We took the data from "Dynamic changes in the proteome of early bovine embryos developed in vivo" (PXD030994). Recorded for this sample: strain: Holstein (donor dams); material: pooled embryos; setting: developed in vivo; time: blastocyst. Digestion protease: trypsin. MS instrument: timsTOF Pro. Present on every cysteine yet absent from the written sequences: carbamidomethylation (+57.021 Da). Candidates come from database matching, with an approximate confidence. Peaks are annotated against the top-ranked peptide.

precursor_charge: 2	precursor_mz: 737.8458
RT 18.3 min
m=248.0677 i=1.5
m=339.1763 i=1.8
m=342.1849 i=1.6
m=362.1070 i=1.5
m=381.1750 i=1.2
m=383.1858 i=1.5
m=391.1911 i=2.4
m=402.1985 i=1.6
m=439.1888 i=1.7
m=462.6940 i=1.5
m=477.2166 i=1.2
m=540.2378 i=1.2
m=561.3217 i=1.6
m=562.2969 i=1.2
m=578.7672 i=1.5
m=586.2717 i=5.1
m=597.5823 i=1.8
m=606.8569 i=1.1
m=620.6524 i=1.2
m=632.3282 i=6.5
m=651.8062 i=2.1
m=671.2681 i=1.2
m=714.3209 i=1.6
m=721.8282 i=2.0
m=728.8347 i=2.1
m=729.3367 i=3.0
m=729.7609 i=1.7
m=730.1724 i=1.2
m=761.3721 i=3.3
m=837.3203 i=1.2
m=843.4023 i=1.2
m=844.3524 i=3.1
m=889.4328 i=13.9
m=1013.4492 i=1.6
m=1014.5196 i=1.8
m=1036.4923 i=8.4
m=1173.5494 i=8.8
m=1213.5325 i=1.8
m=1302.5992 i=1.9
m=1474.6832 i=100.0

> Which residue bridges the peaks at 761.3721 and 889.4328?
It works out to 128.0607, which fits glutamine (Q) (residue mass 128.0586).

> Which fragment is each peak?
391.1911 [y3] | 439.1888 [b4] | 578.7672 [y10-NH3²⁺] | 586.2717 [b5] | 632.3282 [y6] | 651.8062 [y11²⁺] | 714.3209 [b6] | 728.8347 [parent-H2O²⁺] | 729.3367 [parent-NH3²⁺] | 761.3721 [y7] | 889.4328 [y8] | 1013.4492 [b9] | 1036.4923 [y9] | 1173.5494 [y10] | 1213.5325 [b11] | 1302.5992 [y11] | 1474.6832 [parent]

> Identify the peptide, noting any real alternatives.
1. TAEHFQEAVAESR	99%